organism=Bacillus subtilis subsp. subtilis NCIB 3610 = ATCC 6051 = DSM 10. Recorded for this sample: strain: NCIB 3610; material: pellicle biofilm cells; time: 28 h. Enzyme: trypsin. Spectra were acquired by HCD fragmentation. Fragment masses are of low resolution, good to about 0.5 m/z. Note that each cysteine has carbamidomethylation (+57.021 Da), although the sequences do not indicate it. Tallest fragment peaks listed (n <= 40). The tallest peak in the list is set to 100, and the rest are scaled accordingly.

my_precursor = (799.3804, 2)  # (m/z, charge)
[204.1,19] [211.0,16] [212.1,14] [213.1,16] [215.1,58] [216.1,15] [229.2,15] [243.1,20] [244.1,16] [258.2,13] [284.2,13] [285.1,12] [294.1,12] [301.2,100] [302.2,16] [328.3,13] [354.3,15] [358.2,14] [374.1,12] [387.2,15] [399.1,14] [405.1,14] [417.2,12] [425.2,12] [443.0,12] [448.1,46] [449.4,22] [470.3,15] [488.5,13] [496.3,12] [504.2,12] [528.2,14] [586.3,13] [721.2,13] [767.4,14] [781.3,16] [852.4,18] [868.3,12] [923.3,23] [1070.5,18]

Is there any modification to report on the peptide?
No modification to report.

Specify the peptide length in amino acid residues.
14 residues long.

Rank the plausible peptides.
IGNNEFAMCIFPGK
How sure: near certain

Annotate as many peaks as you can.
204.1 = y2, 301.2 = y3, 448.1 = y4, 721.2 = y6, 852.4 = y7, 923.3 = y8, 1070.5 = y9, 399.1 = b4, 528.2 = b5, 284.2 = y3-17

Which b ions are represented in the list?
b4 and b5.

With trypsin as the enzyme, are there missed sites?
No site was missed.

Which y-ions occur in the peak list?
y2, y3, y4, y6, y7, y8 and y9.